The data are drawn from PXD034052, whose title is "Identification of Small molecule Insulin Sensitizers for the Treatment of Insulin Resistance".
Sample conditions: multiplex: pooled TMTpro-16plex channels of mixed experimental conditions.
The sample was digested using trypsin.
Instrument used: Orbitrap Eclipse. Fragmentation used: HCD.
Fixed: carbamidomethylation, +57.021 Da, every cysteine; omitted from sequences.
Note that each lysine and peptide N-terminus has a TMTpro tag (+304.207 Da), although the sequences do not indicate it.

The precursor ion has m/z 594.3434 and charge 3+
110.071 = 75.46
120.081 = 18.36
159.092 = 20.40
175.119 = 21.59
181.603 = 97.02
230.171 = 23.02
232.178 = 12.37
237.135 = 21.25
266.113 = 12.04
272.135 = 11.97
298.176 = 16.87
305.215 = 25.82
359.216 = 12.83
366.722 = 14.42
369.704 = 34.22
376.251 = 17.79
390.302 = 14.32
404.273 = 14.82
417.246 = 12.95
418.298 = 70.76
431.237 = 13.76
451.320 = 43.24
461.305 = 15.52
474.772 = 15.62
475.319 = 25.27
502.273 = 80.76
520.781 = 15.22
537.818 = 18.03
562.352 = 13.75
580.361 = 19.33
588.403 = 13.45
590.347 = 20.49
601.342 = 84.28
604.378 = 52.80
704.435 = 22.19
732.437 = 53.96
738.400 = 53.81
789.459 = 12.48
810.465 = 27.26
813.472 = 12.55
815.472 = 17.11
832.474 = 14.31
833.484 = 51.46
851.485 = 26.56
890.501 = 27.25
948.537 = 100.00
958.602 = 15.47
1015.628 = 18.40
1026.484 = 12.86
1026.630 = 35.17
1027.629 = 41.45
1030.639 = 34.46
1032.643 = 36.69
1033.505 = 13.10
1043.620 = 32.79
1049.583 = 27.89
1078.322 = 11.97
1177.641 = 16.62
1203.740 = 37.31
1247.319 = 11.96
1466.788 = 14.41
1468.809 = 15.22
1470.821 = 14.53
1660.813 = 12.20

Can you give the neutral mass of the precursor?
Neutral mass: 1780.008 Da; formula: (m/z − 1.00728) × 3.

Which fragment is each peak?
mz,ion
175.12,y1 +R
431.24,y4 +AAN
502.27,y5 +A
601.34,y6 +V
738.40,y7 +H
369.70,y7^2+
851.49,y8 +L
948.54,y9 +P
474.77,y9^2+
1049.58,y10 +T
1177.64,y11 +Q
418.30,b1 +L
604.38,b2 +W
732.44,b3 +Q
833.48,b4 +T
1043.62,b6 +PL
272.14,y2-17
815.47,b4-18
390.30,a1
704.44,a3
1015.63,a6
237.14,HV internal
110.07,immonium H
159.09,immonium W
305.22,whole tag

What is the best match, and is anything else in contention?
LWQTPLHVAAANR [secure]

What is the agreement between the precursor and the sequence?
The calculated value is m/z 594.3429, and the resulting error is +0.8 ppm.

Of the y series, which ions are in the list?
y1, y4, y5, y6, y7, y8, y9, y10 and y11.

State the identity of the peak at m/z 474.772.
Peak m/z 474.772 -> y9^2+: the last 9 residues (PLHVAAANR), charge 2+.